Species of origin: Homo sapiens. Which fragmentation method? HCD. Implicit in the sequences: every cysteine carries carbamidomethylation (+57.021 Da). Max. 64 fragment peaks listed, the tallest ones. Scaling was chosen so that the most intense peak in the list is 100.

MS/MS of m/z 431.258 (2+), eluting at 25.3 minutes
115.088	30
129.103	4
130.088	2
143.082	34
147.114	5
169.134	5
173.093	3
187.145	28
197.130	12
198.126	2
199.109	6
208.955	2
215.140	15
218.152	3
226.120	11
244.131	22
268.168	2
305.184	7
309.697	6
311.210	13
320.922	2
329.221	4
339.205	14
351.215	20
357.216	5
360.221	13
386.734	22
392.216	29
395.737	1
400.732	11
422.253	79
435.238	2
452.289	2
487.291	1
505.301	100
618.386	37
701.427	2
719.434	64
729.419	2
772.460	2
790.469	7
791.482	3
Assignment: AATIISSAK
Certainty: 99%
Elemental formula: C37H68N10O13
Theoretical neutral mass: 860.4967 Da
Matched intensity: 92%
Bond coverage: 8 of 8
Source protein: Transketolase-like protein 2 (TKTL2, Q9H0I9)
Position in protein: 546-554
Taxon: Homo sapiens
Neutral mass: 860.501 Da
Marked peaks:
115.088	30 (a2+)
129.103	4 (y1-H2O+)
130.088	2 (y1-NH3+)
143.082	34 (b2+)
147.114	5 (y1+)
169.134	5 (none)
173.093	3 (internal AT)
187.145	28 (internal TI-CO)
197.130	12 (internal TI-H2O)
198.126	2 (none)
199.109	6 (none)
208.955	2 (none)
215.140	15 (internal TI)
218.152	3 (y2+)
226.120	11 (b3-H2O+)
244.131	22 (b3+)
268.168	2 (none)
305.184	7 (y3+)
309.697	6 (y6++)
311.210	13 (none)
320.922	2 (none)
329.221	4 (a4+)
339.205	14 (b4-H2O+)
351.215	20 (y7-H2O++)
357.216	5 (b4+)
360.221	13 (y7++)
386.734	22 (y8-H2O++)
392.216	29 (y4+)
395.737	1 (y8++)
400.732	11 (none)
422.253	79 (precursor-H2O++)
435.238	2 (none)
452.289	2 (b5-H2O+)
487.291	1 (y5-H2O+)
505.301	100 (y5+)
618.386	37 (y6+)
701.427	2 (y7-H2O+)
719.434	64 (y7+)
729.419	2 (none)
772.460	2 (y8-H2O+)
790.469	7 (y8+)
791.482	3 (none)